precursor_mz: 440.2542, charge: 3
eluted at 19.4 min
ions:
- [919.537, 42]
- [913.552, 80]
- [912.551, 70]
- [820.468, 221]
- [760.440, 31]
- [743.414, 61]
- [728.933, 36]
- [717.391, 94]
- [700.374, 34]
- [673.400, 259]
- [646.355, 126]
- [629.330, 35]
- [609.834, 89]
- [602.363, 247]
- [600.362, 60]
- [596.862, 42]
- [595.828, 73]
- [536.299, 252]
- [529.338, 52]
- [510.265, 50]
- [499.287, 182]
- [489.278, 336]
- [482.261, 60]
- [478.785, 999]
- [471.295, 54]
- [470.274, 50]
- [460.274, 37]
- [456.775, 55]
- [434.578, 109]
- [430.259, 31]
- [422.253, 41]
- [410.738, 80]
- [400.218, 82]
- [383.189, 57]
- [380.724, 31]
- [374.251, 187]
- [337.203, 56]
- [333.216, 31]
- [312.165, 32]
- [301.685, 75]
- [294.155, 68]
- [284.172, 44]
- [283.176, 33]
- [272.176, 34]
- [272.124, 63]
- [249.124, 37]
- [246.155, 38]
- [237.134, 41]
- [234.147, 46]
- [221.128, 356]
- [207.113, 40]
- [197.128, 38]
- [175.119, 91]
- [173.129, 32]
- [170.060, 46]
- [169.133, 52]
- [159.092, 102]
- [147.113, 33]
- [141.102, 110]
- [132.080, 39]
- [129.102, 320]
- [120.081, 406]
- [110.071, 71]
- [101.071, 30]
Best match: KGDVVFALDKAR
ID confidence: 99%
Monoisotopic mass: 1317.7405 Da | Precursor mass error: +0.2 ppm | Bond coverage: 9 of 11 | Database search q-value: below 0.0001 | Source protein: DNA primase (dnaG, B2UM01) | Taxon: Akkermansia muciniphila | Observed mass: 1317.741 Da | Order not fixed by the main ion series: G2-V4
Ion assignments: 120.081 imm. F | 175.119 y1 | 246.155 y2 | 272.124 int. GDV | 301.685 y5++ | 337.203 y6++ | 374.251 y3 | 383.189 b4-NH3 | 400.218 b4 | 410.738 y7++ | 434.578 prec-NH3+++ | 460.274 y8++ | 471.295 a5 | 482.261 b5-NH3 | 489.278 y4 | 499.287 b5 | 595.828 y11++ | 602.363 y5 | 629.330 b6-NH3 | 646.355 b6 | 673.400 y6 | 717.391 b7 | 820.468 y7 | 919.537 y8

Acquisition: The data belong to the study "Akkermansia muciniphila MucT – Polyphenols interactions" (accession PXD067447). The specimen is from Akkermansia muciniphila ATCC BAA-835. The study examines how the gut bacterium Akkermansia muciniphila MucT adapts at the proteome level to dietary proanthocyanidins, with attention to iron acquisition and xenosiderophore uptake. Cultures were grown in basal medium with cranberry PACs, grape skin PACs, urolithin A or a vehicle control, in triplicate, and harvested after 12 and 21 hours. Sample details: strain: MucT (ATCC BAA-835); material: cells; medium: basal medium; treatment: vehicle control; time: 21 h. Proteins were proteolysed with trypsin. Fragment spectra were generated by HCD and measured on Orbitrap Exploris 480.